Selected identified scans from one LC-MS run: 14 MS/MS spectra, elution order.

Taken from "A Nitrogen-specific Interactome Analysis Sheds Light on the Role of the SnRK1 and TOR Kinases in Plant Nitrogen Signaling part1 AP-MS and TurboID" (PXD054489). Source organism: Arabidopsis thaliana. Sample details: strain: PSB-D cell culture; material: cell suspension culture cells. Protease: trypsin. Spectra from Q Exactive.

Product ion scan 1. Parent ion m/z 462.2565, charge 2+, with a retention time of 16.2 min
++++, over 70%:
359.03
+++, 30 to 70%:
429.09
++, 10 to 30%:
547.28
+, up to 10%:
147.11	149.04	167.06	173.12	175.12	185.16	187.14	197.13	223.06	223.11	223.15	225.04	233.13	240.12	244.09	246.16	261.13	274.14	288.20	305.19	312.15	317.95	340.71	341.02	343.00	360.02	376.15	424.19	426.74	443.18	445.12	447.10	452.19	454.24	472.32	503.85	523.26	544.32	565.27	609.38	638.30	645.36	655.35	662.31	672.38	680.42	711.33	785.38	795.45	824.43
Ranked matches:
1) AGDAHIIAR: 0.90
Elemental formula: C39H66N14O12
Intensity explained: 15%
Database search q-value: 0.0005
Assignments:
y1 175.12
b3 244.09
y2 246.16
y5^2 305.19
y6^2 340.71
a5 424.19
y8^2 426.74
b5 452.19
y4 472.32
b6 565.27
y5 609.38
y6 680.42
y7 795.45

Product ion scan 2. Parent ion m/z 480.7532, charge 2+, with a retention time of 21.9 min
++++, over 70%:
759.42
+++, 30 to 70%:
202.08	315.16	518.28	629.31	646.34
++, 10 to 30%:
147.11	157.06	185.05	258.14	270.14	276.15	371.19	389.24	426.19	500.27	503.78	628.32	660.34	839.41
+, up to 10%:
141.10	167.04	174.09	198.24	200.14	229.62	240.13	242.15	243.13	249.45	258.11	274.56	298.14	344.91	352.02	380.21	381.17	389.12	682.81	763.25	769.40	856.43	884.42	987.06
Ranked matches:
1) SNLQELEK: 0.99
Elemental formula: C40H69N11O16
Intensity explained: 74%
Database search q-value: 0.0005
Assignments:
y1 147.11
a2 174.09
b2-NH3 185.05
b2 202.08
int. LQ 242.15
int. EL 243.13
int. QE 258.11
y2-H2O 258.14
y2 276.15
b3-NH3 298.14
b3 315.16
int. LQE 371.19
y6^2 380.21
y3 389.24
b4-NH3 426.19
y4-H2O 500.27
y4 518.28
y5-H2O 628.32
y5-NH3 629.31
y5 646.34
y6 759.42
y7-NH3 856.43

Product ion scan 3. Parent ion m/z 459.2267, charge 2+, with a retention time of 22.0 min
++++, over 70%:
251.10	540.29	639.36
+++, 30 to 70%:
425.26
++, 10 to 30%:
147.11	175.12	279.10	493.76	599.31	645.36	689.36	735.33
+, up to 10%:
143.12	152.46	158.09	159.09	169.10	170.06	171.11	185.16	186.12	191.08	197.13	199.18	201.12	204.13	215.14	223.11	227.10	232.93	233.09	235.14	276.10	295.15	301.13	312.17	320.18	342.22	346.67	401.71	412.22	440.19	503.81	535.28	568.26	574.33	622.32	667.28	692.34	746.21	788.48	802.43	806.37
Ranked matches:
1) DYVDLHR: 0.99
Elemental formula: C40H60N12O13
Intensity explained: 62%
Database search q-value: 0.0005
Assignments:
y1-NH3 158.09
y1 175.12
a2 251.10
b2 279.10
y2-NH3 295.15
y2 312.17
y5^2 320.18
y6^2 401.71
y3 425.26
y4 540.29
y5-NH3 622.32
y5 639.36

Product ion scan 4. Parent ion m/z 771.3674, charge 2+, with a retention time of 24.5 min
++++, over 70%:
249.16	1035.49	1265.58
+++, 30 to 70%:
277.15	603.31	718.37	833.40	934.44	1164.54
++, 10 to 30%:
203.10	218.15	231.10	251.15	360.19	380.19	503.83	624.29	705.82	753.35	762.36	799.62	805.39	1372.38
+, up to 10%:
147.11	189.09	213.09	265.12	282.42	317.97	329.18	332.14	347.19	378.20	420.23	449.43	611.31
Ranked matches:
1) LYTETTDGSNIEAK: 0.99
Elemental formula: C65H104N16O27
Intensity explained: 78%
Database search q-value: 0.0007
Assignments:
y1 147.11
int. TT 203.10
int. TE-H2O 213.09
y2 218.15
int. TE 231.10
a2 249.16
int. YT 265.12
b2 277.15
y3-H2O 329.18
int. TET 332.14
y3 347.19
b3-H2O 360.19
b3 378.20
y12-H2O^2 624.29
y13-H2O^2 705.82
y7 718.37
parent-H2O^2 762.36
y8 833.40
y9 934.44
y10 1035.49
y11 1164.54
y12 1265.58

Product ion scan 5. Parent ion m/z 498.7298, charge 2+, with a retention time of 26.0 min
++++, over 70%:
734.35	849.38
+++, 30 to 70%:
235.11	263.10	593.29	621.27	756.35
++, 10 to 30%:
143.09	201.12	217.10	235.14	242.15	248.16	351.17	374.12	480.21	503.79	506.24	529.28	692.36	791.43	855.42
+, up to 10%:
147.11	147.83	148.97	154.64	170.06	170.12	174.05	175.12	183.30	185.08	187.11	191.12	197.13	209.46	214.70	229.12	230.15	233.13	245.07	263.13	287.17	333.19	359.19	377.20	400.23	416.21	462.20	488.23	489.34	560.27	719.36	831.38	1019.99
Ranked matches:
1) FDIDEETK: 0.99
Elemental formula: C43H65N9O18
Intensity explained: 54%
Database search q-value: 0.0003
Assignments:
y1 147.11
int. DI-CO 201.12
int. DI 229.12
y2-H2O 230.15
a2 235.11
int. DE 245.07
y2 248.16
b2 263.10
y3-H2O 359.19
int. DEE 374.12
y3 377.20
y4-H2O 488.23
y4 506.24
y5 621.27
y6 734.35
y7-H2O 831.38
y7 849.38
Probable second peptide in the scan: AAVYLEM(ox)GK, charge 2, m/z 499.25; its peaks: b3 242.15, y3 351.17, y4 480.21, y5 593.29, y6 756.35, y7 855.42

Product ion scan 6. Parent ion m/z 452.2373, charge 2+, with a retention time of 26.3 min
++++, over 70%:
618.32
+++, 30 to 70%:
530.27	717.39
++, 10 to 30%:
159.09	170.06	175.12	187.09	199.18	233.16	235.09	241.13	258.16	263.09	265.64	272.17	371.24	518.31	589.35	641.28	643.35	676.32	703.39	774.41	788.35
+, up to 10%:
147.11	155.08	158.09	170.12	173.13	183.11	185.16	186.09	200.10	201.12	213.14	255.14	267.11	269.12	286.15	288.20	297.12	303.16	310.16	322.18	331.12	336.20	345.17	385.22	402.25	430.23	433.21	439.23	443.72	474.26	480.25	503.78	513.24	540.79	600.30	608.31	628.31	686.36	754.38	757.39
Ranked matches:
1) WVSENLR: 0.98
Elemental formula: C40H62N12O12
Intensity explained: 34%
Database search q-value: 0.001
Assignments:
y1-NH3 158.09
immonium W 159.09
y1 175.12
a2 258.16
b2 286.15
y2 288.20
int. SEN 331.12
y3-NH3 385.22
y3 402.25
parent-NH3^2 443.72
y5-H2O 600.30
y5 618.32
y6 717.39

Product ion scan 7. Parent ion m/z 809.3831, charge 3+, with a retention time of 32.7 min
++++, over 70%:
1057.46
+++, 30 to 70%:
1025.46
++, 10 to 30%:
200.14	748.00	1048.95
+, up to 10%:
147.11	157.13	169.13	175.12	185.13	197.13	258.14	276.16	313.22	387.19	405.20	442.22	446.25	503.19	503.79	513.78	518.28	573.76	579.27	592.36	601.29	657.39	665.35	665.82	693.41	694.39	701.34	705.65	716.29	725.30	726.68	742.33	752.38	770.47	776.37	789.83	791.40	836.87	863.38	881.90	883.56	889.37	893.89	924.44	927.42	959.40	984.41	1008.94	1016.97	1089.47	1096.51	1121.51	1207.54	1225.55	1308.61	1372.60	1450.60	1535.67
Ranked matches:
1) IAKPVMNHYM(ox)EATDGSFIEEK: 0.99
Elemental formula: C106H164N26O35S2
Intensity explained: 80%
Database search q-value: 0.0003
Assignments:
y1 147.11
a2 157.13
b2 185.13
b4-NH3^2 197.13
int. AK 200.14
y2-H2O 258.14
y2 276.16
b3 313.22
y3-H2O 387.19
y3 405.20
int. PVMN 442.22
b8^2 446.25
y4 518.28
int. PVMNH 579.27
b10^2 601.29
y5 665.35
b11^2 665.82
b12^2 701.34
int. PVMNHY 742.33
y6 752.38
y7-H2O 791.40
y14^2 836.87
y15^2 893.89
y8 924.44
y16^2 959.40
y17^2 1008.94
y9 1025.46
y18-NH3^2 1048.95
y18^2 1057.46
y10 1096.51
y19^2 1121.51
y11-H2O 1207.54
y11 1225.55
y12 1372.60
y13 1535.67

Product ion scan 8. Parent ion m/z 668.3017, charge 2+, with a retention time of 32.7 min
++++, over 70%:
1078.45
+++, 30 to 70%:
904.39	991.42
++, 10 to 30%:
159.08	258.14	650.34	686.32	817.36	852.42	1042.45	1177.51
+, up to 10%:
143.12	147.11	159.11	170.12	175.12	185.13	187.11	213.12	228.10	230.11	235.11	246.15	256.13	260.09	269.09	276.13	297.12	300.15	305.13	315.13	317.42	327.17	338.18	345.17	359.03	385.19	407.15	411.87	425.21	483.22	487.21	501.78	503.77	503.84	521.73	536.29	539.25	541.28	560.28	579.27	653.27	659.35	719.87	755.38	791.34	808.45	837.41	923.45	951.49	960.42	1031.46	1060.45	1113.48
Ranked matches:
1) SAVSSSMFNSYR: 0.99
Elemental formula: C56H86N16O20S
Intensity explained: 64%
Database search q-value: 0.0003
Assignments:
b2 159.08
int. VS-CO 159.11
y1 175.12
int. VS 187.11
b3 258.14
b4-H2O 327.17
y2 338.18
b4 345.17
y3 425.21
y8-H2O^2 487.21
y4 539.25
y5 686.32
y6 817.36
y7 904.39
y8 991.42
y9-H2O 1060.45
y9 1078.45
y10 1177.51

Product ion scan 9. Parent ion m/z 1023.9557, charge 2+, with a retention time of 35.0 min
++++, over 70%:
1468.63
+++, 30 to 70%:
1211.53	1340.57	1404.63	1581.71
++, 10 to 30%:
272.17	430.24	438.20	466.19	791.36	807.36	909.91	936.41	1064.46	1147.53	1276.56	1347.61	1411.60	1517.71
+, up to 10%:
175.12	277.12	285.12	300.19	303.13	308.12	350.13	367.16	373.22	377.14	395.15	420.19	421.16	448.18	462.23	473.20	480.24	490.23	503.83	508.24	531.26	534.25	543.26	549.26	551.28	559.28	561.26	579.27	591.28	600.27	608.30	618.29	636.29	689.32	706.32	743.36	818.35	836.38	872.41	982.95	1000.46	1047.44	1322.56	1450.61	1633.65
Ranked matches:
1) ASSGYLGAEFQETM(ox)EGTPR: 0.99
Elemental formula: C86H131N23O33S
Intensity explained: 85%
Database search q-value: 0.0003
Assignments:
y1 175.12
y2 272.17
int. EF 277.12
b4-H2O 285.12
b4 303.13
int. SGY 308.12
y3 373.22
int. SSGY 395.15
y4 430.24
a5 438.20
b5-H2O 448.18
b5 466.19
a6 551.28
y5 559.28
b6-H2O 561.26
b6 579.27
a7 608.30
b7-H2O 618.29
b7 636.29
b8-H2O 689.32
y6 706.32
y7-CH4SO 743.36
y14^2 791.36
y7 807.36
b9 836.38
y8-CH4SO 872.41
y8 936.41
y9-CH4SO 1000.46
y9-NH3 1047.44
y9 1064.46
y10-CH4SO 1147.53
y10 1211.53
y11-H2O 1322.56
y11 1340.57
y12-CH4SO 1347.61
y13-CH4SO 1404.63
y12 1411.60
y13-H2O 1450.61
y13 1468.63
y14-CH4SO 1517.71
y14 1581.71

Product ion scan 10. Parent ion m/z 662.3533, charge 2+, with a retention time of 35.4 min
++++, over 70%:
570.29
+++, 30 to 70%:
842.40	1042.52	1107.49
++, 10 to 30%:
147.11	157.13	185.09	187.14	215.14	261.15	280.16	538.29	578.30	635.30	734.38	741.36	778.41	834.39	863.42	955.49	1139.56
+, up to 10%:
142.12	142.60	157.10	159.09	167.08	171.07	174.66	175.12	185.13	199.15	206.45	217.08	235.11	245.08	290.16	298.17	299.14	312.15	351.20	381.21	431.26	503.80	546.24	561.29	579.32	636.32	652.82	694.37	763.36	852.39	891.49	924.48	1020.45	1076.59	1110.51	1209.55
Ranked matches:
1) ALPSITYM(ox)AVNK: 0.99
Elemental formula: C59H98N14O18S
Intensity explained: 65%
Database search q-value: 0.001
Assignments:
y1 147.11
int. PS-CO 157.10
a2 157.13
int. PS-H2O 167.08
int. PS 185.09
b2 185.13
int. IT-CO 187.14
int. IT 215.14
y2 261.15
int. LPS-H2O 280.16
int. LPS 298.17
b4-H2O 351.20
y4 431.26
y10-CH4SO^2 538.29
y10-H2O^2 561.29
y10^2 570.29
y5 578.30
y6 741.36
y7-CH4SO 778.41
y7 842.40
y8-CH4SO 891.49
y8 955.49
y9 1042.52
y10 1139.56

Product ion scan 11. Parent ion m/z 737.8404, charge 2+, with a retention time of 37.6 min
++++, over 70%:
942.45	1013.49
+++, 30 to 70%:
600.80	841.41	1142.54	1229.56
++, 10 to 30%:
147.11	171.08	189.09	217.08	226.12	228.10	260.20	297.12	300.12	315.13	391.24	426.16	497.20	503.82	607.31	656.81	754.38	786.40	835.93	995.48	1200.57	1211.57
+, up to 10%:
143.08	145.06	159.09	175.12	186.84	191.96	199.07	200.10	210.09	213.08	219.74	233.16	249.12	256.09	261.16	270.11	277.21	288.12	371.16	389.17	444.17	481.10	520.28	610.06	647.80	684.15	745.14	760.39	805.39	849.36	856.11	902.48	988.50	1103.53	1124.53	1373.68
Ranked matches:
1) GSTSEATSFSEMLK: 0.99
Elemental formula: C61H99N15O25S
Intensity explained: 65%
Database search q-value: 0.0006
Assignments:
b2 145.06
y1 147.11
int. ST-H2O 171.08
int. ST 189.09
int. SE-H2O 199.07
int. SE 217.08
b3-H2O 228.10
y2 260.20
int. SEA-H2O 270.11
int. SEA 288.12
b4-H2O 315.13
int. TSEA 389.17
y3 391.24
b5-H2O 444.17
y4 520.28
y5 607.31
y12-H2O^2 656.81
y6 754.38
y7 841.41
y8 942.45
y9-H2O 995.48
y9 1013.49
y10-H2O 1124.53
y10 1142.54
y11 1229.56

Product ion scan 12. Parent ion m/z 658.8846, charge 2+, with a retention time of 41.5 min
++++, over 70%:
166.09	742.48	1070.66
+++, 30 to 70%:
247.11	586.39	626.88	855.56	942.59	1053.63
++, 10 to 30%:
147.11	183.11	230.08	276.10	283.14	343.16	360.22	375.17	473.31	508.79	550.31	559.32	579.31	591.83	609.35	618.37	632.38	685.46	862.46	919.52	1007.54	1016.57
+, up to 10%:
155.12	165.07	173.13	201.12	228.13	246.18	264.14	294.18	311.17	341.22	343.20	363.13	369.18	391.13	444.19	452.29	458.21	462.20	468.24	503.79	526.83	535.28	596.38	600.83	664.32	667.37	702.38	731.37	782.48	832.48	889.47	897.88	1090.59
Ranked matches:
1) VM(ox)QSLGVLLNVK: 0.99
Elemental formula: C58H105N15O17S
Intensity explained: 60%
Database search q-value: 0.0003
Assignments:
y1 147.11
int. SL-CO 173.13
b2-CH4SO 183.11
int. SL 201.12
y2 246.18
b2 247.11
int. M(ox)Q 276.10
b3-CH4SO 311.17
int. LLN 341.22
y3-NH3 343.20
y3 360.22
int. M(ox)QS 363.13
b3 375.17
b4-H2O 444.19
b4 462.20
y4 473.31
y10-H2O^2 526.83
y5 586.39
y11-NH3^2 600.83
y11^2 609.35
parent-CH4SO^2 626.88
y6 685.46
b7 731.37
y7 742.48
y8 855.56
y9 942.59
y10-NH3 1053.63
y10 1070.66

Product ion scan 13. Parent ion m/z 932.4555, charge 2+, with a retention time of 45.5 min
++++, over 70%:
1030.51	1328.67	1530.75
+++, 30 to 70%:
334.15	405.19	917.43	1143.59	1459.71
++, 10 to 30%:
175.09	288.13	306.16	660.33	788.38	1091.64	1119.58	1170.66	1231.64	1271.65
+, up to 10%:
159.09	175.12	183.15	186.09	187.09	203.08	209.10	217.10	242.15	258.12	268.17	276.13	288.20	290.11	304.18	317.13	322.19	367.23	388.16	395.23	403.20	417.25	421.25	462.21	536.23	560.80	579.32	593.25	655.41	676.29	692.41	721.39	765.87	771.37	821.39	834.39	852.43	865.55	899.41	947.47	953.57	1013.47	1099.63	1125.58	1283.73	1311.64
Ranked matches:
1) FWAMGQLLEQNEELR: 0.99
Elemental formula: C83H126N22O25S
Intensity explained: 78%
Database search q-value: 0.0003
Assignments:
immonium W 159.09
y1 175.12
int. GQ 186.09
int. AM 203.08
int. QL 242.15
int. WA 258.12
y2 288.20
a2 306.16
int. MGQ 317.13
b2 334.15
int. AMGQ 388.16
b3 405.19
y3 417.25
b4 536.23
b5 593.25
y5 660.33
y13^2 765.87
y6 788.38
b7 834.39
y7-H2O 899.41
y7 917.43
b8 947.47
y8-NH3 1013.47
y8 1030.51
y9-H2O 1125.58
y9 1143.59
y10 1271.65
y11-NH3 1311.64
y11 1328.67
y12 1459.71
y13 1530.75

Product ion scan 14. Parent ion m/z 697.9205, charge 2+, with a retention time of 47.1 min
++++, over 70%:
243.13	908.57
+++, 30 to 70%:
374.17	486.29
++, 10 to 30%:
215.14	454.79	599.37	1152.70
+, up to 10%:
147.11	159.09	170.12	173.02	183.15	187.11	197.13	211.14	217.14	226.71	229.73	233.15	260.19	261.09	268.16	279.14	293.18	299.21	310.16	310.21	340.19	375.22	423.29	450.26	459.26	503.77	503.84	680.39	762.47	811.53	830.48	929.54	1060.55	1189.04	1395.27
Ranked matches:
1) IEMLPIVLPELK: 0.99
Elemental formula: C66H115N13O17S
Intensity explained: 73%
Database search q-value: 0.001
Assignments:
y1 147.11
int. LP-CO 183.15
int. LP 211.14
a2 215.14
b2 243.13
y2 260.19
int. EM 261.09
int. PIV 310.21
int. LPE 340.19
b3 374.17
int. LPIV 423.29
y8^2 454.79
y4 486.29
y5 599.37
y7 811.53
y8 908.57
y10 1152.70